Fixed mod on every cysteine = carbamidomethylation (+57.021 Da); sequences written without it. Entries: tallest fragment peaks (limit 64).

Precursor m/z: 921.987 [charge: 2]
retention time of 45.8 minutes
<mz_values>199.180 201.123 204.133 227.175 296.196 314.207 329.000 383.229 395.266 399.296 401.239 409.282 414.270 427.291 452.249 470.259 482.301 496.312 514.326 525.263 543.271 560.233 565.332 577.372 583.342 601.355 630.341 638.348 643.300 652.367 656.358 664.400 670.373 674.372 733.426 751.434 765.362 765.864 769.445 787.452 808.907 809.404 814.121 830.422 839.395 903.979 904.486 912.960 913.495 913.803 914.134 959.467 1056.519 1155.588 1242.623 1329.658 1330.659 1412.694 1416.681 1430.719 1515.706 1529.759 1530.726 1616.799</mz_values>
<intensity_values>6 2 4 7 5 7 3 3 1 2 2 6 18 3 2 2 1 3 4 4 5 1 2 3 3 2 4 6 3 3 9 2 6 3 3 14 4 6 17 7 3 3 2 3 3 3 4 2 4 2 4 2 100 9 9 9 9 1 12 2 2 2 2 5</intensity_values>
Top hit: IISLSSSVPEAESQ(deam)PIGK
Estimated probability: 0.99
Mods: deamidation on Q14
Molecular formula: C80H135N19O30
Cleavages seen: 12 of 17
Protein match: Protein cordon-bleu (COBL, O75128)
Protein positions: 749-766
Residues whose order the peaks leave open: A11-E12, S13-Q14, P15-I16, G17-K18
Matched peaks: 199.180 is a2, 201.123 is internal IS, 204.133 is y2, 227.175 is b2, 296.196 is b3-H2O, 314.207 is b3, 399.296 is a4, 401.239 is internal ISLS, 409.282 is b4-H2O, 414.270 is y4, 427.291 is b4, 496.312 is b5-H2O, 514.326 is b5, 583.342 is b6-H2O, 601.355 is b6, 630.341 is y6, 670.373 is b7-H2O, 769.445 is b8-H2O, 787.452 is b8, 808.907 is y16^2, 809.404 is y16^2+i, 830.422 is y8, 959.467 is y9, 1056.519 is y10, 1155.588 is y11, 1242.623 is y12, 1329.658 is y13, 1330.659 is y13+i, 1412.694 is b14-NH3, 1416.681 is y14, 1529.759 is y15, 1616.799 is y16

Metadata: The analysed material came from Homo sapiens. The digestion used trypsin. Acquired with HCD fragmentation.